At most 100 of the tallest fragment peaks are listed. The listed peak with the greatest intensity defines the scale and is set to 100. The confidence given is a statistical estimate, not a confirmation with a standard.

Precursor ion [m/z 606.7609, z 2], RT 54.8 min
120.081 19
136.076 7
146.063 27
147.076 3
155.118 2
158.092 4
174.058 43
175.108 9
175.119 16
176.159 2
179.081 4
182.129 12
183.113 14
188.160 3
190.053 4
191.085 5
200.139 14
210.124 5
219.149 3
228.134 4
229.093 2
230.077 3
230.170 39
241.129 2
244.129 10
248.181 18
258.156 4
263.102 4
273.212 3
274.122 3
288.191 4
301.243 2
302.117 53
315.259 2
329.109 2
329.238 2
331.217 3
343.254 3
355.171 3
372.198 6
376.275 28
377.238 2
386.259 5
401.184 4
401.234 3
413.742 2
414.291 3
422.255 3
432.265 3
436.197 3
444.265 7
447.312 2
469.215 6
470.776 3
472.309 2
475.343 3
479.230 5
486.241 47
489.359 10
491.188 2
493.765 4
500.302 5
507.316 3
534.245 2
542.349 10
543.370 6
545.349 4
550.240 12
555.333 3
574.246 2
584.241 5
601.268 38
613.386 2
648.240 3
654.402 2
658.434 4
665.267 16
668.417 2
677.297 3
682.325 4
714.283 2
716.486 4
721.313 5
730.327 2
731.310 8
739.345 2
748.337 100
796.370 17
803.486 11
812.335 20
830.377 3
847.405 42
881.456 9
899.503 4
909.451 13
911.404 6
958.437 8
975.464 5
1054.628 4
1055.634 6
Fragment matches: y1 +R = 175.119, y3 +NM[+15.9949] = 436.197, y4 +N = 550.240, y5 +D = 665.267, y6 +F = 812.335, y7 +V = 911.404, b1 +[+42.0106]-M = 174.058, b2 +Q = 302.117, b3 +V = 401.184, y1-NH3 = 158.092, y2-CH4SO = 258.156, y3-CH4SO = 372.198, y4-CH4SO = 486.241, y5-CH4SO = 601.268, y5-NH3 = 648.240, y6-CH4SO = 748.337, y7-CH4SO = 847.405, y8-CH4SO = 975.464, a1 = 146.063, a2 = 274.122, int. FDNN = 491.188, Imm-F = 120.081
Proposed peptide: [+42.0106]-MQVFDNNM[+15.9949]R, 99%
Mods: acetylation on the N-terminus and oxidation on M8; Formula: C49H77N15O17S2; Calculated mass: 1211.5063 Da; Matched intensity: 52%; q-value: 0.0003; Protein's organism: Drosophila melanogaster; Order taken from the database: N7-M8

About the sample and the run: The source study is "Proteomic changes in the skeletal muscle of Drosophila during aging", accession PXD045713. The material is from Drosophila melanogaster. Experimental condition: run type: fraction series; strain: w1118; material: thorax (skeletal muscle), male; mixed conditions: age 1 week and 8 weeks; fraction: 9. The protease used was trypsin. Fragment spectra were generated by HCD and measured on Orbitrap Fusion.